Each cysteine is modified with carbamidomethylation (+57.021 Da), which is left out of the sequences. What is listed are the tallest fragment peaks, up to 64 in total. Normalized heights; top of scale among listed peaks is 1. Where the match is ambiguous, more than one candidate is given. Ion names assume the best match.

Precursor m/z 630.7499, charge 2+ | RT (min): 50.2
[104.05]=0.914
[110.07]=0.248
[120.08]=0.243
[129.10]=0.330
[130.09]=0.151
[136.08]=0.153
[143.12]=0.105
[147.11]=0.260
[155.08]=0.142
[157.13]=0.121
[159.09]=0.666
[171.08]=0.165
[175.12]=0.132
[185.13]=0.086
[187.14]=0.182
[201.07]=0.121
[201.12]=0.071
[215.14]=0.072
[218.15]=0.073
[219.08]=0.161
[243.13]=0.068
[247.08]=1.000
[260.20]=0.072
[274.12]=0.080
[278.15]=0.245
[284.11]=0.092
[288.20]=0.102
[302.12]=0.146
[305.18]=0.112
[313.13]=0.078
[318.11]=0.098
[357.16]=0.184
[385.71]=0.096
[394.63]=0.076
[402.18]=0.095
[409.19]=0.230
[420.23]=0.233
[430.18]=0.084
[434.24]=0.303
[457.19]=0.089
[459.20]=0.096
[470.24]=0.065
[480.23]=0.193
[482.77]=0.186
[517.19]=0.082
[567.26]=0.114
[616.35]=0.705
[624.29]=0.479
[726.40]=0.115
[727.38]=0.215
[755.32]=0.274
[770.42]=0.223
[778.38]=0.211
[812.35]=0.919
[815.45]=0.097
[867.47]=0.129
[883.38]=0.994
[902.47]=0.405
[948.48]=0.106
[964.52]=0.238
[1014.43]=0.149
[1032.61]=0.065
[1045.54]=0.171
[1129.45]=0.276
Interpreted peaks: 104.05 (imm. M) | 129.10 (y(1)-H2O+) | 130.09 (y(1)-NH3+) | 147.11 (y(1)+) | 219.08 (a(2)+) | 247.08 (b(2)+) | 278.15 (y(2)+) | 318.11 (N(+0.98)MA internal) | 409.19 (y(3)+) | 480.23 (y(4)+) | 567.26 (y(5)+) | 624.29 (y(6)+) | 755.32 (y(7)+) | 812.35 (y(8)+) | 883.38 (y(9)+) | 1014.43 (y(10)+) | 1129.45 (y(11)+)
Rank 1: MN(+0.98)MAGMGSAMMK
Confidence in the match: 99%
Modifications: deamidation on N2
Theoretical neutral mass: 1259.4841 Da
Share of listed intensity explained: 47%
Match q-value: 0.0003
Observed mass: 1259.485 Da

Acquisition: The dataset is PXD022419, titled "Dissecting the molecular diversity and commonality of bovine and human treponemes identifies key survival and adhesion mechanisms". Sample details: organism: Treponema phagedenis; material: cell pellet. Protein digestion was performed with trypsin. The experiment used Q Exactive as its mass spectrometer.